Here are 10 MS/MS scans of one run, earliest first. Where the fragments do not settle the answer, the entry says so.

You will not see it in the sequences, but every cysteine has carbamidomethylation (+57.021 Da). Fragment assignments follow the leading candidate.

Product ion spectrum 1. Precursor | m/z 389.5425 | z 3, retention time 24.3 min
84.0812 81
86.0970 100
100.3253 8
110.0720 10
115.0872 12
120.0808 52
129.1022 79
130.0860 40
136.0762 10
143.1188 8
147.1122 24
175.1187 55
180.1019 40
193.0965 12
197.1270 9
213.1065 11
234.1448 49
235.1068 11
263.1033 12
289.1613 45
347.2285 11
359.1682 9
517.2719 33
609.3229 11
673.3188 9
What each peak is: y1 +K = 147.11 | y2 +S = 234.14 | y3 +L = 347.23 | y5 +DF = 609.32 | b3 +SDR = 359.17 | b6 +AKD = 673.32 | y1-H2O = 129.10 | y1-NH3 = 130.09 | int(DF-CO) = 235.11 | int(DF) = 263.10 | imm. K-NH3 = 84.08 | imm. L/I = 86.10 | imm. F = 120.08
Leading candidate: SDRAKDFLSK, probability 0.90
Modifications: none
Calculated mass: 1165.6091 Da

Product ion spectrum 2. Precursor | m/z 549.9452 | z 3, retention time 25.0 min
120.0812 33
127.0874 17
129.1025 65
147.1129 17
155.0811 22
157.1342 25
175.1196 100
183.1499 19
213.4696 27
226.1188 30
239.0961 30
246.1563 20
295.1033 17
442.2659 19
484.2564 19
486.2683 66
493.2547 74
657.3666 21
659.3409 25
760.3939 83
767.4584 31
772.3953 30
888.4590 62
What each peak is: -
Leading candidate: unidentified

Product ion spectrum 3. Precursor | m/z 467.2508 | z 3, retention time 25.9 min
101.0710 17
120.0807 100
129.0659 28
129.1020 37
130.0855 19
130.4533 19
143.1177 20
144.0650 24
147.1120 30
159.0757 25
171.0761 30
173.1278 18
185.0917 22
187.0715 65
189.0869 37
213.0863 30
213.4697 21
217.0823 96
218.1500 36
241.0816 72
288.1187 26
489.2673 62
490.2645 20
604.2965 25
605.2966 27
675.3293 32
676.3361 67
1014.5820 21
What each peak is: -
Leading candidate: unknown

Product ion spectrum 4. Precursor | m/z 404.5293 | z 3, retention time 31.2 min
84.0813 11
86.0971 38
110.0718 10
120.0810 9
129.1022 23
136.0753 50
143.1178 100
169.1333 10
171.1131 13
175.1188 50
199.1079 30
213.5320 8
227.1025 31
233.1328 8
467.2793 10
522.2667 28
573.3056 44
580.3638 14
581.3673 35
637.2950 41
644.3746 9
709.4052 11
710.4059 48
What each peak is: -
Leading candidate: no peptide assigned

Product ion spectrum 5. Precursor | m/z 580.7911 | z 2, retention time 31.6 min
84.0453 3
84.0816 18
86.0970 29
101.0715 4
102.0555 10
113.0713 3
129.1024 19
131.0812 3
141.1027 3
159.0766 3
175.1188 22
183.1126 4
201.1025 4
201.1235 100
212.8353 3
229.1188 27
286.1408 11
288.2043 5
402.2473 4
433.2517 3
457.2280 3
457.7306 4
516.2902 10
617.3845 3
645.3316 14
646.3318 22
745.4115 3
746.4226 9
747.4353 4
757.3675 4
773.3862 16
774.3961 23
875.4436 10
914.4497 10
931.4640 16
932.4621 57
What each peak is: y1 +R = 175.12 | y2 +I = 288.20 | y3 +N = 402.25 | y4 +N = 516.29 | y5 +E = 645.33 | y6 +Q = 773.39 | y8 +GT = 931.46 | b2 +DL = 229.12 | b3 +G = 286.14 | y8-H2O 2+ = 457.23 | a2 = 201.12 | int(GT-CO) = 131.08 | int(GT) = 159.08 | imm. E-H2O = 84.05 | imm. L/I = 86.10 | imm. Q = 101.07 | imm. E = 102.06 | y8-H2O 2+ isotope = 457.73 | y5 isotope = 646.33 | y6 isotope = 774.40 | y8 isotope = 932.46
Leading candidate: DLGTQENNIR with an M+1 precursor, probability 0.90
Modifications: none
Calculated mass: 1158.5629 Da

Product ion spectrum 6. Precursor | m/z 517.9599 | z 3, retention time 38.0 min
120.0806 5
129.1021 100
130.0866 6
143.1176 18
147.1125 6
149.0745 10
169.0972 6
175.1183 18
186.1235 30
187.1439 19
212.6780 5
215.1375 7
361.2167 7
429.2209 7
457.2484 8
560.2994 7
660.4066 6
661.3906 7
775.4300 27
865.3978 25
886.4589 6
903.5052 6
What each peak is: -
Leading candidate: no reliable match

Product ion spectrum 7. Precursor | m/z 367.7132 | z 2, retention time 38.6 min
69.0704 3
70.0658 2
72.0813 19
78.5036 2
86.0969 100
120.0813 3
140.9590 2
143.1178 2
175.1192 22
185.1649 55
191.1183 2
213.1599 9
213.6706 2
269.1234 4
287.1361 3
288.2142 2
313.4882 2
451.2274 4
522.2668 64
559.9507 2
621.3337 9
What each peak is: -
Leading candidate: unassigned

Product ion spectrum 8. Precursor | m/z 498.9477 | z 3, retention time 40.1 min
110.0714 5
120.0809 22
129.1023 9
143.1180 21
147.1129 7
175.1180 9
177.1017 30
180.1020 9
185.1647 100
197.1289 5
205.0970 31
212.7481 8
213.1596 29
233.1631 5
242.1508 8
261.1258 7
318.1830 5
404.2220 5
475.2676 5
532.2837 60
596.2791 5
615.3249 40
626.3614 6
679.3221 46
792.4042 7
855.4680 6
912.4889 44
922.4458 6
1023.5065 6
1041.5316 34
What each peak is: -
Leading candidate: unassigned
Several fragments fit a peptide of similar m/z: GFIM[Oxidation]GATAGR, 2+, precursor 498.75. Ions: y1 = 175.12 | b2 = 205.10 | b3 = 318.18 | y4 = 404.22 | y6 = 532.28 | y7 = 679.32 | y8 = 792.40

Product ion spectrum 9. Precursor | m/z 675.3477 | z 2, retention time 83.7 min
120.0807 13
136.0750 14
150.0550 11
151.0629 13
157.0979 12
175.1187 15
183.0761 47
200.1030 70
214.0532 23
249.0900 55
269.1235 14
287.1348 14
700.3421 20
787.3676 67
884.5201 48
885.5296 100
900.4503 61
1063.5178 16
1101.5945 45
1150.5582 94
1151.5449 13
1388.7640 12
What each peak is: -
Leading candidate: no confident match

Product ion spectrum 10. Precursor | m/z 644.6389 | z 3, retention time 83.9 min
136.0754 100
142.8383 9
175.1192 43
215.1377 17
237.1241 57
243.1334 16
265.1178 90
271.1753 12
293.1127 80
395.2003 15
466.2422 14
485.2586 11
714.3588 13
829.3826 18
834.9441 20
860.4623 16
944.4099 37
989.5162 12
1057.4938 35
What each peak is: -
Leading candidate: unknown

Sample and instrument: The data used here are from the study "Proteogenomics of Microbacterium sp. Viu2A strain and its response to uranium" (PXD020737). The sample comes from Microbacterium sp. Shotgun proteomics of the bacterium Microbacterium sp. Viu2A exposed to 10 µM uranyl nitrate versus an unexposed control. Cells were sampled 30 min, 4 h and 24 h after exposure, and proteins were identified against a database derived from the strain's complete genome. Sample conditions: strain: Viu2A. The protease here was trypsin. The spectra were recorded on Q Exactive HF.